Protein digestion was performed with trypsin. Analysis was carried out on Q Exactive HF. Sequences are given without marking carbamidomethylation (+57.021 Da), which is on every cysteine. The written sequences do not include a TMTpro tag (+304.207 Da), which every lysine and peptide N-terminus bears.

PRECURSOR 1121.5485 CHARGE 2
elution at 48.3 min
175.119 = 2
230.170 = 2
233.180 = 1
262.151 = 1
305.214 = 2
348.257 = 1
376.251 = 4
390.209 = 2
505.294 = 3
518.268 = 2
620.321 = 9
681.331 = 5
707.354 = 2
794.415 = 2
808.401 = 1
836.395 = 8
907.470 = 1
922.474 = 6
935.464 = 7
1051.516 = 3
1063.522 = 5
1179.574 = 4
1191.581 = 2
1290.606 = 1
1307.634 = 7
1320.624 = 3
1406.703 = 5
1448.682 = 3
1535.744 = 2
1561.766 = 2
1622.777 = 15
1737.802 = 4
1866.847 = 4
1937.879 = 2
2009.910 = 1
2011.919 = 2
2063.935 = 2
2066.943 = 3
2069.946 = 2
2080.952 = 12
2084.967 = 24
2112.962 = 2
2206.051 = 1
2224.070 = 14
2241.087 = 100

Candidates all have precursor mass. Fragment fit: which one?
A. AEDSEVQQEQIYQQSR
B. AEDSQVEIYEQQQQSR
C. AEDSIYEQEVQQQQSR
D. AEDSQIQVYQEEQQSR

Candidate A: AEDSEVQQEQIYQQSR. Matched fragment ions of the b and y series: 26 for A, 14 for B, 12 for C and 12 for D.

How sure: 99%
Explained peaks: 175.119: y(1), 262.151: y(2), 390.209: y(3), 518.268: y(4), 681.331: y(5), 794.415: y(6), 922.474: y(7), 1051.516: y(8), 1179.574: y(9), 1307.634: y(10), 1406.703: y(11), 1535.744: y(12), 1622.777: y(13), 1737.802: y(14), 1866.847: y(15), 376.251: b(1), 505.294: b(2), 620.321: b(3), 707.354: b(4), 836.395: b(5), 935.464: b(6), 1063.522: b(7), 1191.581: b(8), 1320.624: b(9), 1448.682: b(10), 1561.766: b(11), 1290.606: y(10)-NH3, 348.257: a(1), 808.401: a(5), 907.470: a(6), 305.214: cleaved tag